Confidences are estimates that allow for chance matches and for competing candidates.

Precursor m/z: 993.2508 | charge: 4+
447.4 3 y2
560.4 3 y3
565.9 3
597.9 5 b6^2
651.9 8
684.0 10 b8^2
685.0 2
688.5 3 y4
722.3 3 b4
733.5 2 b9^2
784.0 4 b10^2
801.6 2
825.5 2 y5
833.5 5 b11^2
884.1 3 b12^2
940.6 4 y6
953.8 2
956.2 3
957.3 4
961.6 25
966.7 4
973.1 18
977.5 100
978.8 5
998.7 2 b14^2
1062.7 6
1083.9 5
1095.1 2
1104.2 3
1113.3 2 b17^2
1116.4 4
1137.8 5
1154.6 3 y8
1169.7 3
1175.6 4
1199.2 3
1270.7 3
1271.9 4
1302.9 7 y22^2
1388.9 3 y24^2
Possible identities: {"[TMT6plex]-M[Oxidation]MVDK[TMT6plex]DGDVTVTNDGATILSMM[Oxidation]DVDHQIAK[TMT6plex]": "35%", "[TMT6plex]-M[Oxidation]MVDK[TMT6plex]DGDVTVTNDGATILSM[Oxidation]MDVDHQIAK[TMT6plex]": "30%", "[TMT6plex]-MM[Oxidation]VDK[TMT6plex]DGDVTVTNDGATILSMM[Oxidation]DVDHQIAK[TMT6plex]": "15%", "[TMT6plex]-MM[Oxidation]VDK[TMT6plex]DGDVTVTNDGATILSM[Oxidation]MDVDHQIAK[TMT6plex]": "15%"}
Positional isomers that this scan does not fully resolve.
Protein's organism: Homo sapiens
Observed mass: 3968.974 Da

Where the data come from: Sample source (organism): Homo sapiens. Sample details: fraction: 2. Proteolysis: trypsin. The mass spectrometer used was Orbitrap Fusion Lumos, with CID as the fragmentation method. MS2 resolution: low (0.5 m/z tolerance).